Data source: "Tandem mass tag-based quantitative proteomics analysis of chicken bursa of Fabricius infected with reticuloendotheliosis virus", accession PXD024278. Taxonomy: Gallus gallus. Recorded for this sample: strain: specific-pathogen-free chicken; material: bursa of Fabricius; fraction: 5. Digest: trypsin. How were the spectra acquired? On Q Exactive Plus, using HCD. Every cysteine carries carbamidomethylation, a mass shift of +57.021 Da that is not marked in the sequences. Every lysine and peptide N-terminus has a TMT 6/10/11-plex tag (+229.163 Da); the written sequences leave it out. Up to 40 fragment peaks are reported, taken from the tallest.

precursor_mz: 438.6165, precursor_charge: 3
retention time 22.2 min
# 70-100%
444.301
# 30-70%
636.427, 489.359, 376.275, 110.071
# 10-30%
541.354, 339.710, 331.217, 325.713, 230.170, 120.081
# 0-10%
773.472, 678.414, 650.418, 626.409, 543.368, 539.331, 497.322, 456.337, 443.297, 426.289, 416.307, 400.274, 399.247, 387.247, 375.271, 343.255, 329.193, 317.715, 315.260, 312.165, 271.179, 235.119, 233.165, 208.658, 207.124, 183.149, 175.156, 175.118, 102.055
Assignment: TLPHFIK (prob. 0.99)
Monoisotopic mass: 1312.8273 Da; Error: +0.3 ppm; Intensity explained: 78%; Cleavages seen: 6 of 6; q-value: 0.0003; Source protein: 3'-5' exoribonuclease (POLR2A, A0A8V0X8E6); Protein positions: 107-113; Observed mass: 1312.828 Da; Residues whose order the peaks leave open: none
What each peak is:
- 110.071: immonium H
- 120.081: immonium F
- 207.124: internal-PH-CO
- 230.170: tag ion
- 235.119: internal-PH
- 331.217: b1
- 339.710: b4 2+
- 376.275: y1
- 387.247: y4 2+
- 416.307: a2
- 426.289: b2-H2O
- 444.301: b2
- 489.359: y2
- 541.354: b3
- 636.427: y3
- 650.418: a4
- 678.414: b4